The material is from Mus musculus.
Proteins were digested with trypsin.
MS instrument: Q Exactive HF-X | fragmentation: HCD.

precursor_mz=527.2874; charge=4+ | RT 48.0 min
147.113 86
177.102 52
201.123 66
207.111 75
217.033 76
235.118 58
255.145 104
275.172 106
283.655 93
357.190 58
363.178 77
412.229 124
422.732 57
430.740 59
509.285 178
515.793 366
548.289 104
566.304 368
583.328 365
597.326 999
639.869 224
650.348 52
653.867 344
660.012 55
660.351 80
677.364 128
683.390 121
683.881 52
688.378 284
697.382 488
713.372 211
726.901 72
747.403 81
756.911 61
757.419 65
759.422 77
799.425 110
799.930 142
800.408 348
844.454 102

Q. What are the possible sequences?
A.
#1 RYVEVGRVAYISFGPHAGK [near certain, 99%]

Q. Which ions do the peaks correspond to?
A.
y1	147.11
int. IS	201.12
int. PH	235.12
y5++	255.15
y3	275.17
y6++	283.66
y7++	357.19
int. GPHA	363.18
y4	412.23
b7++	430.74
y5	509.29
b9++	515.79
b4	548.29
y6	566.30
b10++	597.33
b11++	653.87
b12-H2O++	688.38
b12++	697.38
y7	713.37
b14++	799.43
b14++ iso1	799.93
y8	800.41
y16++	844.45

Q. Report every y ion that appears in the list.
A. y1, y3, y4, y5, y6, y7, y8 and y16.

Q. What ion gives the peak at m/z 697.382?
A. m/z 697.382 is due to b12++, that is, the first 12 residues (RYVEVGRVAYIS), charge 2+.